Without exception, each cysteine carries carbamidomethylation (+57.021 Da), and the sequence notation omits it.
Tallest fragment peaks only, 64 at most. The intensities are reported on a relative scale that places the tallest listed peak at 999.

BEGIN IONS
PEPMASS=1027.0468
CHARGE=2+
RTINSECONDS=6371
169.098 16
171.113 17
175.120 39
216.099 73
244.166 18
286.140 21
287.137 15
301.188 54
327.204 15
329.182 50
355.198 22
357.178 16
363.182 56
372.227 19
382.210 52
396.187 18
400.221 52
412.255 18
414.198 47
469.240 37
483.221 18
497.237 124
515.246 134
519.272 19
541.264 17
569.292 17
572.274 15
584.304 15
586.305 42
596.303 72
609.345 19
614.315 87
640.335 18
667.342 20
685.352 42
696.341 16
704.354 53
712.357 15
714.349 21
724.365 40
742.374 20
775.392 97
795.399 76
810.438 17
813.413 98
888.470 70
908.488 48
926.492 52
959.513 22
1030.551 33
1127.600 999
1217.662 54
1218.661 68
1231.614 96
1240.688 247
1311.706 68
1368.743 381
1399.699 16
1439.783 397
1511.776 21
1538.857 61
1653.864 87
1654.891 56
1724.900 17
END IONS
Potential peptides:
* TGGLADVAGALPAALAGQGVGMR: 0.99
Modifications: none
Chemical formula: C87H149N27O28S
Monoisotopic mass: 2052.0786 Da
Precursor mass error: +0.2 ppm
Share of listed intensity explained: 84%
Backbone bonds with an ion: 17 of 22
Taxon: Paracoccus denitrificans
Neutral mass: 2052.079 Da
Labelled peaks: PA internal (169.098) | GL internal (171.113) | y1 (175.120) | b3 (216.099) | ADV internal (286.140) | a4 (301.188) | AALA internal (327.204) | b4 (329.182) | GLAD internal (357.178) | y3 (363.182) | a5 (372.227) | b5-H2O (382.210) | b5 (400.221) | b6-H2O (497.237) | b6 (515.246) | y5 (519.272) | b7-H2O (596.303) | b7 (614.315) | b8-H2O (667.342) | b8 (685.352) | y7 (704.354) | b9-H2O (724.365) | b9 (742.374) | y8 (775.392) | b10-H2O (795.399) | b10 (813.413) | y9 (888.470) | b11-H2O (908.488) | b11 (926.492) | y10 (959.513) | y11 (1030.551) | y12 (1127.600) | y13 (1240.688) | y14 (1311.706) | y15 (1368.743) | y16 (1439.783) | y17 (1538.857) | y18 (1653.864) | y19 (1724.900)

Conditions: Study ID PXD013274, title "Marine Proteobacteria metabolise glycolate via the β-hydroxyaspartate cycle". Taxonomy: Paracoccus denitrificans PD1222. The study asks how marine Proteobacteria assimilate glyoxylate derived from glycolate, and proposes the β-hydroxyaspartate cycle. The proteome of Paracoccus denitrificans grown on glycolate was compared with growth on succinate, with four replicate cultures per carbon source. Experimental condition: strain: PD1222; material: cells; time: mid-exponential phase; extract: SDS lysate, tryptic peptides (SP3). The protease used was trypsin. Instrument = Q Exactive.